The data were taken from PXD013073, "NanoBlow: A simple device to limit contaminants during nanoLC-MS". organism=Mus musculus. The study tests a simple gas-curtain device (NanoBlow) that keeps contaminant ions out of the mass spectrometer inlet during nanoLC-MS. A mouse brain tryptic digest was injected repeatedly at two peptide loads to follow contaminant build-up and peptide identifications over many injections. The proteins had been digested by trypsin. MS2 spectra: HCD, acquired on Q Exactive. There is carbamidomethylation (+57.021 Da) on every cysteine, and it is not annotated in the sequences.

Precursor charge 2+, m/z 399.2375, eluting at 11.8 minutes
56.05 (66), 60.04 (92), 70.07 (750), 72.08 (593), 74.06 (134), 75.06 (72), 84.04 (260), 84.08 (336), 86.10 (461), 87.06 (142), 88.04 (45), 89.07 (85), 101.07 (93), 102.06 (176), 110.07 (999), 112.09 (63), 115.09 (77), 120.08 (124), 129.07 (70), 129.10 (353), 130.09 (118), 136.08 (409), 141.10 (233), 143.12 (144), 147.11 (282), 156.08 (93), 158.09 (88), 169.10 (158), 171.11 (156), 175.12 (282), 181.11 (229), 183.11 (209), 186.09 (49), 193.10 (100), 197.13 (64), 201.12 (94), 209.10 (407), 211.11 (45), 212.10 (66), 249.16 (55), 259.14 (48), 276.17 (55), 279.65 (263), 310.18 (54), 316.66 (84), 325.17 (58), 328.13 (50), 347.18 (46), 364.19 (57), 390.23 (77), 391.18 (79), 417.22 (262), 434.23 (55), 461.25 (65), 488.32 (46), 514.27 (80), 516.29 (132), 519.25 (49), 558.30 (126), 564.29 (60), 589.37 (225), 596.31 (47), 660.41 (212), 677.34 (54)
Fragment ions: 72.08 V immonium, 74.06 T immonium, 86.10 L/I immonium, 110.07 H immonium, 112.09 R-NH3 immonium, 158.09 y1-NH3, 175.12 y1, 181.11 a2, 209.10 b2, 259.14 y2-NH3, 276.17 y2, 390.23 p-H2O^2+, 488.32 y4, 589.37 y5, 660.41 y6
Peptide candidates: {"HATIVTR": "almost certain, 99%"}
Molecular formula: C34H60N12O10
Monoisotopic mass: 796.4555 Da
Error: +6.2 ppm
Explained intensity: 37%
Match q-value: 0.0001
Species: Mus musculus
Order taken from the database: I4-V5